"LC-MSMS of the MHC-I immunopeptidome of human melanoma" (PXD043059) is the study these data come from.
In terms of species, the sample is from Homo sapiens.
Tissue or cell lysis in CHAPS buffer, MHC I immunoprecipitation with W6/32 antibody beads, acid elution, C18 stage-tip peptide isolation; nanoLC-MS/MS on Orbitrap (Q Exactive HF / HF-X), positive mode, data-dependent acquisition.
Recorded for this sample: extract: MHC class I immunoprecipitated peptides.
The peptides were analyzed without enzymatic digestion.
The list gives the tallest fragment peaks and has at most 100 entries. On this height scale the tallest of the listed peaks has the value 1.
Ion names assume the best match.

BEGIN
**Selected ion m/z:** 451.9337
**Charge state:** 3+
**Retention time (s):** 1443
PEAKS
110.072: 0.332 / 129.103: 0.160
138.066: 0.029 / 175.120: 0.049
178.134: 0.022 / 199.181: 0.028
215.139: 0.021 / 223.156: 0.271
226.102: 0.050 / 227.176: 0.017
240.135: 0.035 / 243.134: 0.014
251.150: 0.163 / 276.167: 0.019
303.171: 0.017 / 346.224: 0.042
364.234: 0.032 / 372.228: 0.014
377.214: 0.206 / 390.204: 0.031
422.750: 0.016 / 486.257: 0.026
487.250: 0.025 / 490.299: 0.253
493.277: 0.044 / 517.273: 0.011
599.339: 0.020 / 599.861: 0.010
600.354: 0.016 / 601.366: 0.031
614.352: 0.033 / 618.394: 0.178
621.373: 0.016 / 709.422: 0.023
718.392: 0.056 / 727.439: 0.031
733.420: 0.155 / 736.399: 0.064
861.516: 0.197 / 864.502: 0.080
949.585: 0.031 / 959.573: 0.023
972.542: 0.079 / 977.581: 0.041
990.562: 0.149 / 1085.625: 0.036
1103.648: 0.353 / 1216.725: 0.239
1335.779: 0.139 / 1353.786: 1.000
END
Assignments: 175.120: y(1), 276.167: y(2), 377.214: y(3), 490.299: y(4), 618.394: y(5), 733.420: y(6), 861.516: y(7), 990.562: y(8), 1103.648: y(9), 1216.725: y(10), 251.150: b(2), 364.234: b(3), 493.277: b(4), 621.373: b(5), 736.399: b(6), 864.502: b(7), 977.581: b(8), 601.366: y(5)-NH3, 422.750: y(7)-NH3^2, 972.542: y(8)-H2O, 1085.625: y(9)-H2O, 599.861: y(10)-H2O^2, 600.354: y(10)-NH3^2, 346.224: b(3)-H2O, 718.392: b(6)-H2O, 959.573: b(8)-H2O, 223.156: a(2), 949.585: a(8), 1353.786: precursor, 199.181: internal-II-CO, 215.139: internal-IT, 227.176: internal-II, 243.134: internal-IE, 486.257: internal-IEKD, 110.072: imm. H
ID: HIIEKDKITTR
Confidence: firm
Mods: none | Formula: C59H104N18O18 | Error: +1.2 ppm | Intensity explained: 87% | Bonds covered: 10 of 10 | Source protein: Proteasome subunit beta type-3 (PSMB3, P49720) | Stretches of unproven order: none